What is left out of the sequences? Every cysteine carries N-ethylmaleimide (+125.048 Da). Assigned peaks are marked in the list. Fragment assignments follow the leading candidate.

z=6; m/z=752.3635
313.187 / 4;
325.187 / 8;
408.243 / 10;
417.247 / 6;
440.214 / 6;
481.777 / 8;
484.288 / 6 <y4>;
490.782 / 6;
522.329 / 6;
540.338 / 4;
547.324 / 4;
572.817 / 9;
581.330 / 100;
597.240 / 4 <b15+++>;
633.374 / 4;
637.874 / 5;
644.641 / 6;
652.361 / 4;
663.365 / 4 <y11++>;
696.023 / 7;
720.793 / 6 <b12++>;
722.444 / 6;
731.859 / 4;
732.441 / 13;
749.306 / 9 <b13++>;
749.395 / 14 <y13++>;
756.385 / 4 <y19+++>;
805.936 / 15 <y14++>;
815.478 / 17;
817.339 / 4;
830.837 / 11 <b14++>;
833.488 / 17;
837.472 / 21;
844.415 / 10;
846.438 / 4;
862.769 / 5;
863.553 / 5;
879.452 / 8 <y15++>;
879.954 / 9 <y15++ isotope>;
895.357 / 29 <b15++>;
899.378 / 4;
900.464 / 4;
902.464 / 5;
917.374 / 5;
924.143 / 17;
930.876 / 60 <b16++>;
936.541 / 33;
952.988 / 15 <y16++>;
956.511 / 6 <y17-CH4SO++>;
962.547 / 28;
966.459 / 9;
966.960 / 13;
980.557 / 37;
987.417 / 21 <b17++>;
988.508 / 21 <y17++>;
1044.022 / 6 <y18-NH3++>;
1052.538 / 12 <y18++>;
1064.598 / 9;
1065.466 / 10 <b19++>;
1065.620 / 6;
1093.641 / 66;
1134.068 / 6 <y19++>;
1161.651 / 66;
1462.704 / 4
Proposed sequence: M[+15.9949]SDPNNRHELDDGYEALVGLYQAFM[+15.9949]LGDRPFLNVDISHK, 0.90
PTMs: oxidation on M1 and oxidation on M25 | Calculated mass: 4508.1165 Da | Precursor error: +4.6 ppm | Share of listed intensity explained: 31% | Backbone bonds with an ion: 16 of 38

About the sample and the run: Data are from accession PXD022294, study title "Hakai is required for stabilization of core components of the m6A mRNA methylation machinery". Species of origin: Drosophila melanogaster. Conditions of this sample: strain: S2R+; material: cells; genotype: control knockdown (lacZ dsRNA). Peptides were generated by digestion with trypsin. Setup: Q Exactive Plus, HCD.